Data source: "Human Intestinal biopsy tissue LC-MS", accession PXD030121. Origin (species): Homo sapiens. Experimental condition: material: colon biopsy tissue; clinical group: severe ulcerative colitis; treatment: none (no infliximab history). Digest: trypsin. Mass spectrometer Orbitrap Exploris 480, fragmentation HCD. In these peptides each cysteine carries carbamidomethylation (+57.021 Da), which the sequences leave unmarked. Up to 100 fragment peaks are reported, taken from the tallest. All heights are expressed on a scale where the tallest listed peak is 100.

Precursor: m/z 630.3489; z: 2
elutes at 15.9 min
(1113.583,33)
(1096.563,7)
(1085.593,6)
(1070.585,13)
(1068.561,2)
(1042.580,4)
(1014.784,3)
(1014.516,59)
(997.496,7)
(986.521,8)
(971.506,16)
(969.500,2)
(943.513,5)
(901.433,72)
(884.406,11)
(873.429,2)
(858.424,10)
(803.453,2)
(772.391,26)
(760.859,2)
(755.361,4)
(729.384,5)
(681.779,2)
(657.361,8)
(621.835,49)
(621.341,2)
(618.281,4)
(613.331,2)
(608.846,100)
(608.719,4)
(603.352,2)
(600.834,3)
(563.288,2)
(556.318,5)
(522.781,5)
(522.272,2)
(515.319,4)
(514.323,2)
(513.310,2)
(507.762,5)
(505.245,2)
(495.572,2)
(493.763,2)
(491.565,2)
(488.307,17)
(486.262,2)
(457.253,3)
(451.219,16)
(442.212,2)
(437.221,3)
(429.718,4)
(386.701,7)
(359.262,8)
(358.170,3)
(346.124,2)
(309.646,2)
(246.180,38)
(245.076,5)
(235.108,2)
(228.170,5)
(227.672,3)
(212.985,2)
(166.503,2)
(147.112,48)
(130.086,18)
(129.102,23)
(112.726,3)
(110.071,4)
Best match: RK[Carbamyl]EVTDEIVK (90%)
Monoisotopic mass: 1258.6881 Da | Matched intensity: 68% | Bond coverage: 7 of 9 | Source protein: Tryptophan--tRNA ligase, cytoplasmic (WARS1, P23381) | Order taken from the database: R1-E3
Annotation: 901.433 is b7 | 1014.516 is b8 | 621.835 is precursor-NH3²⁺ | 147.112 is y1 | 246.180 is y2 | 1113.583 is b9 | 772.391 is b6 | 129.102 is y1-H2O | 130.086 is y1-NH3 | 488.307 is y4 | 451.219 is b7²⁺ | 884.406 is b7-NH3 | 986.521 is a8 | 657.361 is b5 | 359.262 is y3 | 997.496 is b8-NH3 | 386.701 is b6²⁺ | 1096.563 is b9-NH3 | 1085.593 is y9-H2O | 245.076 is int. DE | 228.170 is y2-H2O | 507.762 is b8²⁺ | 556.318 is b4 | 755.361 is b6-NH3 | 457.253 is b3 | 803.453 is y7 | 346.124 is int. TDE | 442.212 is b7-H2O²⁺ | 621.341 is precursor-H2O²⁺